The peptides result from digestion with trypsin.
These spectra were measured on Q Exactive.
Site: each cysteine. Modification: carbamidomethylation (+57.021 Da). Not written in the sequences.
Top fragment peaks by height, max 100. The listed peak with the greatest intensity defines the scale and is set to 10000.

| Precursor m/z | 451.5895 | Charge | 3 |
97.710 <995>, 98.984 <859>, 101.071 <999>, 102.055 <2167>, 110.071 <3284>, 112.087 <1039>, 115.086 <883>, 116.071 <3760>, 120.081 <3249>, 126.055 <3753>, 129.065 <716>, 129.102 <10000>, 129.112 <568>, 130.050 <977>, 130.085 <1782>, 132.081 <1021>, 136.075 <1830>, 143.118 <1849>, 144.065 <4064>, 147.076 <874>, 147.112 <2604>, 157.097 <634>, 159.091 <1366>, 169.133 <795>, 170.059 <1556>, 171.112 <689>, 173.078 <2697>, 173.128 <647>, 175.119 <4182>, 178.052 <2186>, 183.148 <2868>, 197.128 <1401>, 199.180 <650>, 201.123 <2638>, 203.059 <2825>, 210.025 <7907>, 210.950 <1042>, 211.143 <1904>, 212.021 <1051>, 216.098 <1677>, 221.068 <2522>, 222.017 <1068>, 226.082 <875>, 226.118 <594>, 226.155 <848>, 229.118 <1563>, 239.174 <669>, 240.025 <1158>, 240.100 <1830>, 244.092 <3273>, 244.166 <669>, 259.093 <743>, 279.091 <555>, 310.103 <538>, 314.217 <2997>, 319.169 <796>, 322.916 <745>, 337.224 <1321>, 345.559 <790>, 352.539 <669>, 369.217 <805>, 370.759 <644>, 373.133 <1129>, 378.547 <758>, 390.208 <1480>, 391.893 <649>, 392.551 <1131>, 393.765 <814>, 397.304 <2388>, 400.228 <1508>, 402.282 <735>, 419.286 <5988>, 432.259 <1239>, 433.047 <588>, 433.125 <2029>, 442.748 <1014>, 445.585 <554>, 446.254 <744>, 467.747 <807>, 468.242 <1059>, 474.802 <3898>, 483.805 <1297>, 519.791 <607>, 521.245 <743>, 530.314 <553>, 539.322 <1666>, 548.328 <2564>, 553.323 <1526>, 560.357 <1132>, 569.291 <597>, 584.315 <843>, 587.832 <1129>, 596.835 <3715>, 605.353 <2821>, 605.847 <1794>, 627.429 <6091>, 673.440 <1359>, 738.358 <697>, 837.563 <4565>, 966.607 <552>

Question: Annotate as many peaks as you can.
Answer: 175.119 y1, 402.282 y3, 627.429 y5, 314.217 y5++, 370.759 y6++, 837.563 y7, 419.286 y7++, 966.607 y8, 483.805 y8++, 548.328 y9++, 605.353 y10++, 144.065 b1, 474.802 y8-H2O++, 539.322 y9-H2O++, 596.835 y10-NH3++, 240.100 b2-H2O, 116.071 a1, 445.585 p-H2O+++, 373.133 internal-NEE, 102.055 Imm-E, 112.087 Imm-R-NH3, 129.112 Imm-R

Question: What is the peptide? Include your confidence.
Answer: (+42.01)-TNEEPLPKKVR
Probability correct: 99%
Not ruled out: n/a

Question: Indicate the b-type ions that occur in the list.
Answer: b1.

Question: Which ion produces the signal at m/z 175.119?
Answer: m/z 175.119 is due to y1, that is, the last residue (R), charge 1+.

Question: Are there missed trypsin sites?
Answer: The chain stayed uncut after K8 and K9, which makes 2.

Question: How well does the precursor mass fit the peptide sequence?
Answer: The theoretical value, m/z 451.5893, yields a relative error of +0.5 ppm.